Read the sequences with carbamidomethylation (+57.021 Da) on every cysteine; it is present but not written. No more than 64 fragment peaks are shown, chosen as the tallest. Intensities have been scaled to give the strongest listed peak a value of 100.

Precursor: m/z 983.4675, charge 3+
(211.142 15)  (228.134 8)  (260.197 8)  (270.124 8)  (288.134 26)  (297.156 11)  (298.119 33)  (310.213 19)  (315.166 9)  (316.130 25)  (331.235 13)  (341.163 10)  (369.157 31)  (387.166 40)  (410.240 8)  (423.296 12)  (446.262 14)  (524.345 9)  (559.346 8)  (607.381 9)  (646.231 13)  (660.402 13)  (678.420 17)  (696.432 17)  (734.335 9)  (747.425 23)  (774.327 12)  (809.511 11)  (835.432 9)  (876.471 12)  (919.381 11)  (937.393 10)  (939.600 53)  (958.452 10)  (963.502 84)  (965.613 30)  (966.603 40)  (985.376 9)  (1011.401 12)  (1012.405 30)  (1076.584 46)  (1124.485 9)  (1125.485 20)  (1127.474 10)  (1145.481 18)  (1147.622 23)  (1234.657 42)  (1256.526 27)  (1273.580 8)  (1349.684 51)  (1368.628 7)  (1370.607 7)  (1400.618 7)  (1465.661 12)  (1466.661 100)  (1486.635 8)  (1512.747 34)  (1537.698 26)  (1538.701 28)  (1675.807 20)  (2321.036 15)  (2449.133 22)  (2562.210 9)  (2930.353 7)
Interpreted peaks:
260.197,y2
331.235,y3
446.262,y4
559.346,y5
747.425,y7
876.471,y8
963.502,y9
1076.584,y10
1147.622,y11
1234.657,y12
1349.684,y13
1512.747,y14
1675.807,y15
2321.036,y21
2449.133,y22
2562.210,y23
316.130,b2
387.166,b3
1145.481,b10
1273.580,b11
298.119,b2-18
369.157,b3-18
1127.474,b10-18
288.134,a2
Sequence: EWAIKDGDDDKYYDSALSESTLDALK
Match probability: 99%
Modifications: none
Formula: C129H194N30O49
Error: +6.6 ppm
Intensity explained: 47%
Bond coverage: 18 of 25
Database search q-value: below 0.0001
Precursor neutral mass: 2947.381 Da
Residues the ladder does not order: E1-W2, D6-D10, S20-T21, L25-K26
Another precursor seems to contribute: SIGGIAPLMICTNCDSVR, charge 2, m/z 982.48; its peaks: b4 315.166, y8 1011.401, y9 1124.485, y12 1465.661

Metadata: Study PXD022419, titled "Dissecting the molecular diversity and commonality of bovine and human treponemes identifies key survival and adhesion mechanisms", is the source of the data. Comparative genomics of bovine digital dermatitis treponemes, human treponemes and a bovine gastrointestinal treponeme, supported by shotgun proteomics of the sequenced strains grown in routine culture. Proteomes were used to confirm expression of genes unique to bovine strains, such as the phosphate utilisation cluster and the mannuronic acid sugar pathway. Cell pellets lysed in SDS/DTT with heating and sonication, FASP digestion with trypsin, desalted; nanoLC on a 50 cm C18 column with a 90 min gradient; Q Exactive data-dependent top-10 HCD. Recorded for this sample: organism: Treponema phagedenis; material: cell pellet. enzyme=trypsin. For these measurements the instrument was Q Exactive.